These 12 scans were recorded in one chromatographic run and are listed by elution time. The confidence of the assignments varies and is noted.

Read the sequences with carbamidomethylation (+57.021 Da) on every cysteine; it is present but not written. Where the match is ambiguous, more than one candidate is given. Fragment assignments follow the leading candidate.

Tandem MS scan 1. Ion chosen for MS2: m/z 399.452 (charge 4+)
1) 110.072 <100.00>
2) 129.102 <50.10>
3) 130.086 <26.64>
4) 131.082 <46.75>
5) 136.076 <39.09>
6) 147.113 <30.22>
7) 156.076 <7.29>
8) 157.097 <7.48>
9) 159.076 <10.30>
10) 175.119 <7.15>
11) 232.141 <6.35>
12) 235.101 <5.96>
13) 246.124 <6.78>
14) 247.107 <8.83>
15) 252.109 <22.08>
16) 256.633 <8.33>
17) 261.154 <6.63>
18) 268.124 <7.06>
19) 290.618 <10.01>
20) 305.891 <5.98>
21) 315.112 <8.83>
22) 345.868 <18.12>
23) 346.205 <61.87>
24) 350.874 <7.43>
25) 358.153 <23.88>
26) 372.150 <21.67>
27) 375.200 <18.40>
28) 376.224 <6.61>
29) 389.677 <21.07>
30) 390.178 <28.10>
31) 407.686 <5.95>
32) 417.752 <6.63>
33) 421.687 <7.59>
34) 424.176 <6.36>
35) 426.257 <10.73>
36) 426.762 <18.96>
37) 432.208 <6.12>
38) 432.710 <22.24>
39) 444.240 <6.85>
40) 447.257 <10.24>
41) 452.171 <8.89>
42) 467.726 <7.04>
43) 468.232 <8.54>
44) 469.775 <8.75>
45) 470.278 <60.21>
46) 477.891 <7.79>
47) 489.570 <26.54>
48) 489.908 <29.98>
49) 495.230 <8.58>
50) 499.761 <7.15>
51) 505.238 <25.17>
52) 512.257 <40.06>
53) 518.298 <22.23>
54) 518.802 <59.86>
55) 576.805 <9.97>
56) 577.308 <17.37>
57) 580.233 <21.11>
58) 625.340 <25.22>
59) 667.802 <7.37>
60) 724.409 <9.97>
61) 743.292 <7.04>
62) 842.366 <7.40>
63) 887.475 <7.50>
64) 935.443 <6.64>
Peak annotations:
- y1 +K, 147.11
- y2 +N, 261.15
- y2(2+), 131.08
- y3 +N, 375.20
- y4 +H, 512.26
- y4(2+), 256.63
- y5 +I, 625.34
- y6 +V, 724.41
- y7 +Y, 887.48
- y7(2+), 444.24
- y9(2+) +HQ, 576.81
- y12(3+) +PGC, 489.57
- y1-H2O, 129.10
- y1-NH3, 130.09
- y4-NH3, 495.23
- y8-NH3(2+), 499.76
- PGC internal, 315.11
- YVI internal, 376.22
- PGCH internal, 452.17
- PGCHQ internal, 580.23
- PGCHQY internal, 743.29
- H immonium, 110.07
- Y immonium, 136.08
- y12(3+) 13C, 489.91
Interpretation: KPGCHQYVIHNNK 99%
Modified residues: only the fixed ones
Formula: C69H107N23O19S
Source protein: Insulin receptor (Insr, P15208)
Protein positions: 298-310

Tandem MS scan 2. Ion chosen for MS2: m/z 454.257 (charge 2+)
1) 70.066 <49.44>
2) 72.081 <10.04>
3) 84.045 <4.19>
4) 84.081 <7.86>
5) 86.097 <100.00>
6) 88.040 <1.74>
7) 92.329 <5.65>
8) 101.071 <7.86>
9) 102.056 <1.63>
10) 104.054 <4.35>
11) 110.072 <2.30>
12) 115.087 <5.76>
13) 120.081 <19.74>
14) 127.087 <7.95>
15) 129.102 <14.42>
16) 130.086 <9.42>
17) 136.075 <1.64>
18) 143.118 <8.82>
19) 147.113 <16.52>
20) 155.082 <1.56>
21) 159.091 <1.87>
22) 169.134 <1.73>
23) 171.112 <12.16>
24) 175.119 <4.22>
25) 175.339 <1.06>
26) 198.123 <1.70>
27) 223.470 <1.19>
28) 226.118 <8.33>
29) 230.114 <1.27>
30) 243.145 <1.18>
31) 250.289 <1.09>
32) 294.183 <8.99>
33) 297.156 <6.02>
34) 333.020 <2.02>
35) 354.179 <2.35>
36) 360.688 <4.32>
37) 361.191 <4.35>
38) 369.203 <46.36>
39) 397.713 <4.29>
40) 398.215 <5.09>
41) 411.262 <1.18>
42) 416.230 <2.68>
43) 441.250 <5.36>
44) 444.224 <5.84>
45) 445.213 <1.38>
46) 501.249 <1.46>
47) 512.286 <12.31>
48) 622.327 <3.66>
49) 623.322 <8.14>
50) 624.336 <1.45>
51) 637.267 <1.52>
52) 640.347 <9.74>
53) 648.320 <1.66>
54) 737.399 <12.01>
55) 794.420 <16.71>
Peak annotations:
- y1 +K, 147.11
- y2 +F, 294.18
- y3 +F, 441.25
- y4 +A, 512.29
- y5 +Q, 640.35
- y6 +P, 737.40
- y6(2+), 369.20
- y7 +G, 794.42
- y7(2+), 397.71
- b2 +LG, 171.11
- y1-H2O, 129.10
- y1-NH3, 130.09
- y5-NH3, 623.32
- y6-NH3(2+), 360.69
- a2, 143.12
- GP-CO internal, 127.09
- GP internal, 155.08
- PQ-CO internal, 198.12
- PQ internal, 226.12
- PQA internal, 297.16
- GPQA internal, 354.18
- PQAF internal, 444.22
- P immonium, 70.07
- Q-NH3 immonium, 84.05
- K-NH3 immonium, 84.08
- L/I immonium, 86.10
- Q immonium, 101.07
- F immonium, 120.08
Interpretation: LGPQAFFK 99%
Modified residues: none
Formula: C45H66N10O10
Source protein: Mitochondrial dicarboxylate carrier (Slc25a10, Q9QZD8)
Protein positions: 246-253

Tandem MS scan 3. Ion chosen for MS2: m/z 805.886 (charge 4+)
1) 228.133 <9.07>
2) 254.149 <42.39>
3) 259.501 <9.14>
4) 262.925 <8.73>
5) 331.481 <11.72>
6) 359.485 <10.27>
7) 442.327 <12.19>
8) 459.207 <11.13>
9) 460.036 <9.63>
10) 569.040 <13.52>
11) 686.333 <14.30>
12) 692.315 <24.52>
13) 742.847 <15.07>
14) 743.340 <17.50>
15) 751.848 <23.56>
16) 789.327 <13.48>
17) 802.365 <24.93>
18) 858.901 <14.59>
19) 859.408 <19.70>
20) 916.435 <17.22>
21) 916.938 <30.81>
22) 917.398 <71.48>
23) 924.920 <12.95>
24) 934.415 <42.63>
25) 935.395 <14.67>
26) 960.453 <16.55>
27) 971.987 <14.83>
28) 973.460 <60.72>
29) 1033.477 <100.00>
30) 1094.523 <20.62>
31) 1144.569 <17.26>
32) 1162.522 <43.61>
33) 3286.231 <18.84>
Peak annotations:
- y6, 692.32
- y8 +QN, 934.42
- y9 +V, 1033.48
- y10 +E, 1162.52
- y16(2+), 924.92
- b17(2+), 916.44
- b18(2+) +N, 973.46
- b20(2+) +LE, 1094.52
- y4-NH3, 459.21
- y7-NH3, 789.33
- y8-NH3, 917.40
- y12-H2O(2+), 686.33
- b3-H2O, 254.15
- NL internal, 228.13
- b17(2+) 13C, 916.94
Interpretation: ISAAPSDTHEIHLIGCENLEVQNSEEEAK 90%
Modified residues: only the fixed ones
Formula: C134H214N38O52S
Source protein: Protein ELYS (Ahctf1, Q8CJF7)
Protein positions: 1510-1538

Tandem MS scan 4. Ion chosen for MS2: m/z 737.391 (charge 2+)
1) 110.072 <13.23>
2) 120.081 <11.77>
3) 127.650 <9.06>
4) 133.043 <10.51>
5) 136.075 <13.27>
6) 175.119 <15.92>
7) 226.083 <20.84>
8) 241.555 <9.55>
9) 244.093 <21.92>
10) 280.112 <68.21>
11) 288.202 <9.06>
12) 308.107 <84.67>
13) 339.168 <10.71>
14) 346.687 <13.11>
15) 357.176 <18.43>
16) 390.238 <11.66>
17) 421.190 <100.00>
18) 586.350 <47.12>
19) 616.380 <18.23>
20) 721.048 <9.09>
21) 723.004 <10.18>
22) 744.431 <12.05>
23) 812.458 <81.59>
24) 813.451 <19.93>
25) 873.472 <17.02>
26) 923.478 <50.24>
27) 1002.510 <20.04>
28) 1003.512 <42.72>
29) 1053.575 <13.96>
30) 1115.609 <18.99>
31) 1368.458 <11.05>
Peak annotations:
- y4, 390.24
- y6 +PV, 586.35
- y8 +PE, 812.46
- y10 +IQ, 1053.58
- b2 +CF, 308.11
- b3 +L, 421.19
- y9-NH3, 923.48
- a1, 133.04
- a2, 280.11
- F immonium, 120.08
Interpretation: CFLIQPEPVVGSK 80%

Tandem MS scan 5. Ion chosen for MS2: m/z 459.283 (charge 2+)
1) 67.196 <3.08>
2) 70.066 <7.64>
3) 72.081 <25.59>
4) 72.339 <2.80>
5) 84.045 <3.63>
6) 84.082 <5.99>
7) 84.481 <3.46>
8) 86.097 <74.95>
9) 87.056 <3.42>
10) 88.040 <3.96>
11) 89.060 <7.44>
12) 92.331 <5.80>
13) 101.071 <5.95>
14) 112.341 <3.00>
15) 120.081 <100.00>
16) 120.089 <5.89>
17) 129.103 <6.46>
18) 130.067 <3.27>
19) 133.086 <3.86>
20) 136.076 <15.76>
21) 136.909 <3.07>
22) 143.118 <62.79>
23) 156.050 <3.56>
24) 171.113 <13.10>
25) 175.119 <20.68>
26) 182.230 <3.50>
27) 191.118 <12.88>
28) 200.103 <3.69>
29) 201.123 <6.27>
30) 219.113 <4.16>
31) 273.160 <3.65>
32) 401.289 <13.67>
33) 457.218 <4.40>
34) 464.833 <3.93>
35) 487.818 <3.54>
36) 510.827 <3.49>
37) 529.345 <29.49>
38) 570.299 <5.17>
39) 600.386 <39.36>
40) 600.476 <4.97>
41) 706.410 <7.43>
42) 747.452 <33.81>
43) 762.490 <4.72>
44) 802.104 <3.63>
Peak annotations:
- y1 +R, 175.12
- y3 +LI, 401.29
- y4 +Q, 529.35
- y5 +A, 600.39
- y6 +F, 747.45
- b2 +GL, 171.11
- a2, 143.12
- FA-CO internal, 191.12
- AQ internal, 200.10
- FA internal, 219.11
- Q-NH3 immonium, 84.05
- L/I immonium, 86.10
- Q immonium, 101.07
- F immonium, 120.08
Interpretation: GLFAQLIR 99%
Modified residues: none
Formula: C43H72N12O10
Source protein: Solute carrier family 25 member 33 (Slc25a33, Q3TZX3)
Protein positions: 290-297

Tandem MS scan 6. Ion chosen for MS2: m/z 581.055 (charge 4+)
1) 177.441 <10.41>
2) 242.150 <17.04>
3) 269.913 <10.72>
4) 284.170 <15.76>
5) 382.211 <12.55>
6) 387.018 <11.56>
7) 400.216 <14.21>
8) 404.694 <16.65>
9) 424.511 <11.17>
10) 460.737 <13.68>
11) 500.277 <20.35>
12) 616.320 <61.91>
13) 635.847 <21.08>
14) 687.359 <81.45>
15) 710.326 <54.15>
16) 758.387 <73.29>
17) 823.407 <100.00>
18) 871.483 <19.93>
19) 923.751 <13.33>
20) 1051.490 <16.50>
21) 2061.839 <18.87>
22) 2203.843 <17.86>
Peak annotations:
- y2 +HK, 284.17
- y5 +GFQ, 616.32
- y6 +A, 687.36
- y7 +A, 758.39
- y8 +L, 871.48
- y10(2+) +GA, 500.28
- y13(2+) +LSA, 635.85
- b6, 710.33
- b7 +L, 823.41
- b8(2+) +P, 460.74
- b9 +M, 1051.49
- GAL internal, 242.15
Interpretation: LASHWDLPMLSAGALAAGFQHK 90%
Modified residues: none
Formula: C106H161N29O28S
Source protein: Atrial natriuretic peptide receptor 3 (Npr3, P70180)
Protein positions: 141-162

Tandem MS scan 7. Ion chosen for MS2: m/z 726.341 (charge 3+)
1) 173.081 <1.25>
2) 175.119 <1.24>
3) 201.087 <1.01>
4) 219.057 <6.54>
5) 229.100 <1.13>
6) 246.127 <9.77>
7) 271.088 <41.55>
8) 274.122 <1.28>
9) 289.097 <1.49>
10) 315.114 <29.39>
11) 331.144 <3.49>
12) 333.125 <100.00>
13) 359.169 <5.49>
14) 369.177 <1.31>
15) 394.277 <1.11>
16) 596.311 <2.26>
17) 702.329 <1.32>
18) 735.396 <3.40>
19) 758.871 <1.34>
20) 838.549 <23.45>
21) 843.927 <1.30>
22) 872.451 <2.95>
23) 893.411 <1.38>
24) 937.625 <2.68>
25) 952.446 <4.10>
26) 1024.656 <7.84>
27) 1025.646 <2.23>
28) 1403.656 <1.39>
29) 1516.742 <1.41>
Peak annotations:
- y1 +R, 175.12
- y5, 735.40
- y6 +H, 872.45
- y10, 1403.66
- y10(2+), 702.33
- y11 +I, 1516.74
- y11(2+), 758.87
- y13(2+) +AV, 843.93
- y15(2+) +GC, 952.45
- b2 +CL, 274.12
- b3 +G, 331.14
- a2, 246.13
Interpretation: CLGCAVIEDTWHYFLHR 90%
Modified residues: only the fixed ones
Formula: C98H141N27O26S2
Source protein: Methylsterol monooxygenase 1 (Msmo1, Q9CRA4)
Protein positions: 142-158

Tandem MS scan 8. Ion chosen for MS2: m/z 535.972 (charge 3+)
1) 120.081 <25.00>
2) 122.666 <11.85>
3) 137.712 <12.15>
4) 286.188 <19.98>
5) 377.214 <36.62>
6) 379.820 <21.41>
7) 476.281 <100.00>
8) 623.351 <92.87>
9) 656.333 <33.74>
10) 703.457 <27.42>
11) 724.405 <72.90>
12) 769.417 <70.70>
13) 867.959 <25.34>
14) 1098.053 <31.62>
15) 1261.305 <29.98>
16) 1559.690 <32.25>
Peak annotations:
- y3 +TTR, 377.21
- y4 +V, 476.28
- y5 +F, 623.35
- y6 +T, 724.41
- b6, 656.33
- b7 +L, 769.42
- F immonium, 120.08
Interpretation: DGLRDVLLTFVTTR 90%
Modified residues: none
Formula: C71H120N20O22
Source protein: Protein FAM234B (Fam234b, Q8BYI8)
Protein positions: 160-173

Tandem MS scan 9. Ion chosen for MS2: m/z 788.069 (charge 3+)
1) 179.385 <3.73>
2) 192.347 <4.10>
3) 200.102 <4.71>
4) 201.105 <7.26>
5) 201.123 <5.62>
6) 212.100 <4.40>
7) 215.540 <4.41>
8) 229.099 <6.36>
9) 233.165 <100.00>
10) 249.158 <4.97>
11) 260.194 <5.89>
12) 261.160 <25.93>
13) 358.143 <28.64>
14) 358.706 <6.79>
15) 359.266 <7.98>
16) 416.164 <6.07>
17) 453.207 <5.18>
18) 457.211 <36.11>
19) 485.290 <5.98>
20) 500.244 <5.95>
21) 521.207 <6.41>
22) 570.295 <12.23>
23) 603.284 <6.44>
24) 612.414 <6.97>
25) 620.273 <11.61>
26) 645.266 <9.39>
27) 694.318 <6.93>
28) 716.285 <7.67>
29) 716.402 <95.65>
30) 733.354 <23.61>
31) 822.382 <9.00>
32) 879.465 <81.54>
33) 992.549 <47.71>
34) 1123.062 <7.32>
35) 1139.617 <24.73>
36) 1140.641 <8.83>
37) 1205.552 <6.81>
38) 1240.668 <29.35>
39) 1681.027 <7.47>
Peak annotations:
- y2 +LK, 260.19
- y3 +V, 359.27
- y6 +PME, 716.40
- y6(2+), 358.71
- y7 +Y, 879.47
- y8 +I, 992.55
- y9 +F, 1139.62
- y10 +T, 1240.67
- b2 +FI, 261.16
- b7, 694.32
- b9 +GA, 822.38
- b13-H2O, 1205.55
- a2, 233.17
- AQ internal, 200.10
- PM-CO internal, 201.11
- IS internal, 201.12
- PM internal, 229.10
- PME internal, 358.14
- PMEV internal, 457.21
- YPME internal, 521.21
- PMEVL internal, 570.30
Interpretation: FISGSMAGATAQTFIYPMEVLK 90%
Modified residues: none
Formula: C108H168N24O31S2
Source protein: Mitochondrial adenyl nucleotide antiporter SLC25A24 (Slc25a24, Q8BMD8)
Protein positions: 290-311

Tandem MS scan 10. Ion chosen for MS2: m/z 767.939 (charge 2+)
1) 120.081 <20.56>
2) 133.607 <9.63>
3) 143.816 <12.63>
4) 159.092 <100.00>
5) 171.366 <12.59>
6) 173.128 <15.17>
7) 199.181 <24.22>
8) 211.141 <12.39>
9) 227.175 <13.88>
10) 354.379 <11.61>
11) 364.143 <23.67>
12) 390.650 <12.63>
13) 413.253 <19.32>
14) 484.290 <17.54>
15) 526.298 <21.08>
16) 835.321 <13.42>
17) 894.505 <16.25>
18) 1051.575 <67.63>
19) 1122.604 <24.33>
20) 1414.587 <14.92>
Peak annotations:
- y9, 1051.58
- y9(2+), 526.30
- y10 +A, 1122.60
- b2 +LL, 227.18
- b3 +W, 413.25
- b4 +A, 484.29
- a2, 199.18
- PL internal, 211.14
- F immonium, 120.08
- W immonium, 159.09
Interpretation: LLWAPLVDAVYFK 90%
Modified residues: none
Formula: C78H115N15O17
Source protein: Acetyl-coenzyme A transporter 1 (Slc33a1, Q99J27)
Protein positions: 123-135

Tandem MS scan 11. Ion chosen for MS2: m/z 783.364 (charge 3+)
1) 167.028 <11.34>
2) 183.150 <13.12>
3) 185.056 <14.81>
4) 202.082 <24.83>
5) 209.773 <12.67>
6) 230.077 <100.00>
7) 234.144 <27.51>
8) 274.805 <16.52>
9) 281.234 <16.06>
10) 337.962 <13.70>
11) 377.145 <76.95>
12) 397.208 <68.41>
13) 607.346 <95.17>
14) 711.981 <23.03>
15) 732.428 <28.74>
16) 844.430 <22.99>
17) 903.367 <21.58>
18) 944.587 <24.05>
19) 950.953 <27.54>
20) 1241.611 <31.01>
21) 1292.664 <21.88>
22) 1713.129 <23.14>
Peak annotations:
- y2 +SK, 234.14
- y3 +Y, 397.21
- y5 +PL, 607.35
- y10, 1241.61
- y15(2+), 950.95
- b2 +ND, 230.08
- b3 +F, 377.15
- a2, 202.08
Interpretation: NDFAFMLHMIDQYDPLYSK 90%
Modified residues: none
Formula: C108H154N24O31S2
Source protein: Volume-regulated anion channel subunit LRRC8C (Lrrc8c, Q8R502)
Protein positions: 368-386

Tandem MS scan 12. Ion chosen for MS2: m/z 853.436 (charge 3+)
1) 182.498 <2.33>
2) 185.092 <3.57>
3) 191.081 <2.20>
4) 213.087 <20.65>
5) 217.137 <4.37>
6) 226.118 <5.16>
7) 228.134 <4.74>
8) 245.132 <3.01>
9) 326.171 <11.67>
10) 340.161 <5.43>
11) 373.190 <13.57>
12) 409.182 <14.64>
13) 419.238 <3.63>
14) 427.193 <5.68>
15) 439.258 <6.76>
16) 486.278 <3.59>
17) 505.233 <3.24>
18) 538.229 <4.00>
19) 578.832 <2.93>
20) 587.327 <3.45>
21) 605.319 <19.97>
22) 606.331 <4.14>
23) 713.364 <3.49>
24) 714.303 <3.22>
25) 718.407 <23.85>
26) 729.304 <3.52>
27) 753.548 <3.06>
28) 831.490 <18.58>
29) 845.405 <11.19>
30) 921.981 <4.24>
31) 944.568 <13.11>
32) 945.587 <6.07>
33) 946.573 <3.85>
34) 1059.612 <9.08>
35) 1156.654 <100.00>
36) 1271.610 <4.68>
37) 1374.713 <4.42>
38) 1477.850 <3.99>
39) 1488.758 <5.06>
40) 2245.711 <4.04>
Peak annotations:
- y3 +MIR, 419.24
- y4 +W, 605.32
- y5 +I, 718.41
- y6 +I, 831.49
- y7 +I, 944.57
- y8 +D, 1059.61
- y9 +P, 1156.65
- y9(2+), 578.83
- y11 +SM, 1374.71
- y12 +N, 1488.76
- y15(2+) +EPQ, 921.98
- b2 +LM, 245.13
- b3 +Q, 373.19
- b4 +L, 486.28
- b5 +T, 587.33
- b7 +EE, 845.41
- b11, 1271.61
- a2, 217.14
- PD-CO internal, 185.09
- PD internal, 213.09
- PQ internal, 226.12
- PDI internal, 326.17
- PQN internal, 340.16
- PQNS internal, 427.19
- PDII internal, 439.26
Interpretation: LMQLTEEPQNSMPDIIIWMIR 99%
Modified residues: none
Formula: C113H184N28O33S3
Source protein: Myoferlin (Myof, Q69ZN7)
Protein positions: 748-768

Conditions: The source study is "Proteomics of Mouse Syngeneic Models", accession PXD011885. Organism of origin: Mus musculus. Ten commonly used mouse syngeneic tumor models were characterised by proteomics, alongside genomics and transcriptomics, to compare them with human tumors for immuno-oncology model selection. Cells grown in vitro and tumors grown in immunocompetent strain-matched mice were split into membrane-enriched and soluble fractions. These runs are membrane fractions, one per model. Sample details: strain: 4T1; tumor type: breast cancer; extract: membrane-enriched fraction. The digest was prepared with trypsin. Spectra from Q Exactive, fragmentation method HCD.